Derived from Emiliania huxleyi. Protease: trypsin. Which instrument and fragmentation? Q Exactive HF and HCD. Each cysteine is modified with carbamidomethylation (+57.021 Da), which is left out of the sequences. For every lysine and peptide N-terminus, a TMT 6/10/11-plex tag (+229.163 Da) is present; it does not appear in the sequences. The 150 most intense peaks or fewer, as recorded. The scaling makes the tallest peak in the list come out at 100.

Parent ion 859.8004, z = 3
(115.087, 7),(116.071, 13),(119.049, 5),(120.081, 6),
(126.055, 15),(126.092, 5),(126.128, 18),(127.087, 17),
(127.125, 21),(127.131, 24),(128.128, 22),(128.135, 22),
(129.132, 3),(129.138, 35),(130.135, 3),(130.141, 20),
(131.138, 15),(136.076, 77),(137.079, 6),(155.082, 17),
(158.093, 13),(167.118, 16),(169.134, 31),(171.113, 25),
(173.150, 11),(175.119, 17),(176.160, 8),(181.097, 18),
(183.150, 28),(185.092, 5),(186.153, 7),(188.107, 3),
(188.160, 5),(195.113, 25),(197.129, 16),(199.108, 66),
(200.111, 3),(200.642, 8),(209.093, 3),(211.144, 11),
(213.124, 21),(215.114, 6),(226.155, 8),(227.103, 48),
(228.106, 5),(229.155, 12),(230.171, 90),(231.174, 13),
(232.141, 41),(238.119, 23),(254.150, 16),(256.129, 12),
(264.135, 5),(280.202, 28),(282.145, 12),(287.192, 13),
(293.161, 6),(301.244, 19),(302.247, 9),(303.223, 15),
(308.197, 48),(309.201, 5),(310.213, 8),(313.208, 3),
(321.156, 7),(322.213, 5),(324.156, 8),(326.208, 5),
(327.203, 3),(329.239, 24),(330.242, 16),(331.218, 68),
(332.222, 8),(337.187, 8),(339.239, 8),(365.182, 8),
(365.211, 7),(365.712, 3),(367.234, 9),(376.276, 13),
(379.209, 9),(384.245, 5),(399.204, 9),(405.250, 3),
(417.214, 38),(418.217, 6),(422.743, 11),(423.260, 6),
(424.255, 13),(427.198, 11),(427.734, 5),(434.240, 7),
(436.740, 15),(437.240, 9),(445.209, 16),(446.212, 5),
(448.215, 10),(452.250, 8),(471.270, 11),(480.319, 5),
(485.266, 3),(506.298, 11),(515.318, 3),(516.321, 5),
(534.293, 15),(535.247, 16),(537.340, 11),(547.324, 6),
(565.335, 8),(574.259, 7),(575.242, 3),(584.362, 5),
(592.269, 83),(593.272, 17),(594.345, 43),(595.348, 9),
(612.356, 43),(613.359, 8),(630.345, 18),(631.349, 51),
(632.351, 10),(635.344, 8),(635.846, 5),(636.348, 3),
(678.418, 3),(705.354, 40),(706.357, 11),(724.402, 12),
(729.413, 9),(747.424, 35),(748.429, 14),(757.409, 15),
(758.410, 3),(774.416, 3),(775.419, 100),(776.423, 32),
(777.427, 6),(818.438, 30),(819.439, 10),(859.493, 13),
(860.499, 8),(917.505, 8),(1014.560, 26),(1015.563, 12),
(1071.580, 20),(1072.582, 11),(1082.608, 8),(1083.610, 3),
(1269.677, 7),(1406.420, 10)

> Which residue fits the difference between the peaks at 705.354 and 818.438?
The interval measures 113.084 and matches leucine or isoleucine (L/I), residue mass 113.084.

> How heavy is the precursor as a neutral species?
The calculation (m/z − 1.00728) × 3 returns 2576.379 Da.

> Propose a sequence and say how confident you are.
TPPSYPPLPEPTGPVLIGSSEGR
Probability correct: 0.99

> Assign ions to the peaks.
175.12: y1; 232.14: y2; 181.10: y3^2; 448.22: y4; 535.25: y5; 592.27: y6; 705.35: y7; 818.44: y8; 917.51: y9; 1014.56: y10; 1071.58: y11; 1269.68: y13; 635.34: y13^2; 331.22: b1; 612.36: b4; 775.42: b5; 1082.61: b8; 158.09: y1-NH3; 215.11: y2-NH3; 574.26: y6-H2O; 575.24: y6-NH3; 594.35: b4-H2O; 757.41: b5-H2O; 303.22: a1; 584.36: a4; 747.42: a5; 238.12: int PTG-H2O; 254.15: int GPV; 256.13: int PTG; 264.14: int PPS-H2O; 282.15: int PPS; 308.20: int PPL; 310.21: int PVL; 324.16: int PEP; 367.23: int GPVL; 405.25: int PPLP; 437.24: int PLPE; 445.21: int PPSY; 452.25: int PTGPV; 480.32: int PVLIG; 534.29: int PPLPE; 565.34: int PTGPVL; 631.35: int PPLPEP; 136.08: imm. Y; 230.17: whole tag; 126.13: reporter ion; 127.13: reporter ion; 127.13: reporter ion; 128.13: reporter ion; 128.14: reporter ion; 129.13: reporter ion; 129.14: reporter ion; 130.14: reporter ion; 130.14: reporter ion; 131.14: reporter ion; 137.08: imm. Y M+1; 231.17: whole tag M+1; 309.20: int PPL M+1; 332.22: b1 M+1; 446.21: int PPSY M+1; 593.27: y6 M+1; 595.35: b4-H2O M+1; 613.36: b4 M+1; 632.35: int PPLPEP M+1; 635.85: y13^2 M+1; 636.35: y13^2 M+2; 706.36: y7 M+1; 748.43: a5 M+1; 758.41: b5-H2O M+1; 776.42: b5 M+1; 777.43: b5 M+2; 819.44: y8 M+1; 1015.56: y10 M+1; 1072.58: y11 M+1; 1083.61: b8 M+1

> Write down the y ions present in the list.
y1, y2, y3, y4, y5, y6, y7, y8, y9, y10, y11 and y13.

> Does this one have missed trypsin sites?
No missed cleavages.

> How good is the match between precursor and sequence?
Calculated m/z: 859.7969; error: +4.1 ppm.

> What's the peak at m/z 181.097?
m/z 181.097 is identified as y3^2, representing the last 3 residues (EGR), charge 2+.